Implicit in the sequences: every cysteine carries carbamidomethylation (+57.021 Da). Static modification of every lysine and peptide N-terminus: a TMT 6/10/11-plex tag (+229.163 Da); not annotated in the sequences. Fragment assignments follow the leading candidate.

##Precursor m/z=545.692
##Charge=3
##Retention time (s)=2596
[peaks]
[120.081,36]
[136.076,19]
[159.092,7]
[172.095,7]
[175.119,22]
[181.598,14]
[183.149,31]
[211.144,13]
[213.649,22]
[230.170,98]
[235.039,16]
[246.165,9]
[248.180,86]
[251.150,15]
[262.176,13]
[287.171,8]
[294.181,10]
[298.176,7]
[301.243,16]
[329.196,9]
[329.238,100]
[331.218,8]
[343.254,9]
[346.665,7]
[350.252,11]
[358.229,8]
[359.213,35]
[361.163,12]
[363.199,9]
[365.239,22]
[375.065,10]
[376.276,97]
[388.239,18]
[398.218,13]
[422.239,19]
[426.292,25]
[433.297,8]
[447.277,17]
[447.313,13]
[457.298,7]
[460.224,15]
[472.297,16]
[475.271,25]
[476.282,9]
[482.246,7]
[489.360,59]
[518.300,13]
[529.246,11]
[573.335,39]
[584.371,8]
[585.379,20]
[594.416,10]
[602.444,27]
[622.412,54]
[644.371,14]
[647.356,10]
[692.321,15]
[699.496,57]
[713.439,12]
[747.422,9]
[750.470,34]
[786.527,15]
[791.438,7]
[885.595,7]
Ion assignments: 376.276 (y1), 489.360 (y2), 602.444 (y3), 699.496 (y4), 350.252 (y4 2+), 786.527 (y5), 885.595 (y6), 329.238 (b1), 426.292 (b2), 622.412 (b4), 750.470 (b5), 301.243 (a1), 594.416 (a4), 294.181 (int PPV), 298.176 (int SPL), 422.239 (int PPVQ), 230.170 (whole tag)
Putative IDs:
1) VPPVQVSPLIK | 0.99
Theoretical neutral mass: 1634.0537 Da | Explained intensity: 46% | Backbone bonds with an ion: 9 of 10 | Precursor neutral mass: 1634.054 Da | Order taken from the database: P3-V4

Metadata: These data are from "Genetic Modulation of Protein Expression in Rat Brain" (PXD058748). The sample material stems from Rattus norvegicus. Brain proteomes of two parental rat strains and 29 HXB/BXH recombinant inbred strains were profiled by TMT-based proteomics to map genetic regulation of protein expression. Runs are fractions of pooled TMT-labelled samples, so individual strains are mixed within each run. Sample conditions: material: whole brain. The enzyme used for digestion was trypsin. The instrument in this experiment was Orbitrap Fusion; ions were fragmented by HCD.